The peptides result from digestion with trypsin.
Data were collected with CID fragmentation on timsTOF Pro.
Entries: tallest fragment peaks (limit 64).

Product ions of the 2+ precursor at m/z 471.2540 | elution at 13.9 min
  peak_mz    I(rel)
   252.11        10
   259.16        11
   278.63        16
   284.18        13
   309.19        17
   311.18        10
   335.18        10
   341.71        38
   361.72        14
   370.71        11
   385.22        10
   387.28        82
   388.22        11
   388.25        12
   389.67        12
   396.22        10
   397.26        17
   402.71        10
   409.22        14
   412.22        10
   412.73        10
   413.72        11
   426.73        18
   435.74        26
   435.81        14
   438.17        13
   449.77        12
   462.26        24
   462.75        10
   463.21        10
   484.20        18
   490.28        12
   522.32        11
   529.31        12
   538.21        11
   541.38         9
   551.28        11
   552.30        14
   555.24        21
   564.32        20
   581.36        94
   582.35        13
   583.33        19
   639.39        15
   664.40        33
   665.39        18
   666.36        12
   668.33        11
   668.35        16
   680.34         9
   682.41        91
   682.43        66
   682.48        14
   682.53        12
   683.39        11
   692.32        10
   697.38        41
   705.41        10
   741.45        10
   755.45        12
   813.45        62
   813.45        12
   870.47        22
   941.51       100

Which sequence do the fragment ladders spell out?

A neutral mass of 940.493 Da follows from the precursor at m/z 471.2540 with charge 2+.

The y ladder begins at 19.018 (water plus a proton) and is read from the C-terminus:
y(n) 387.28: +368.26 = an open gap
y(n) 581.36: +194.08 = H(+57.02)
y(n) 682.41: +101.05 = T
y(n) 813.45: +131.04 = M
y(n) 870.47: +57.02 = G
Between the last y ion and the whole peptide (MH+): 71.03 = A

We read the b series from the N-terminus, starting from a proton (1.007):
b(n) 555.24: +554.23 = an open gap
b(n) 668.33: +113.09 = L/I
Between the last b ion and the whole peptide (MH+ - H2O): 255.16 = a gap consistent with R + V

Partial sequence: AGMTH(cam)L(255.16 Da). Mass does not tell L from I, so L stands for either.

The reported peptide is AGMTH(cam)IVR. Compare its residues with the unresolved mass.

VR accounts for the 255.16 gap (calc. 255.170).
Its calculated mass is 940.491 Da, and the precursor gives 940.493.

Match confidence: strong
Peak identities: {"y3": 387.28, "y4": 581.36, "y5": 682.41, "y5++": 341.71, "y6": 813.45, "y7": 870.47, "y7++": 435.74, "b5": 555.24, "b6": 668.33, "y4-NH3": 564.32, "y5-H2O": 664.40, "y5-NH3": 665.39, "y7-H2O++": 426.73, "p-NH3++": 462.75, "p": 941.51}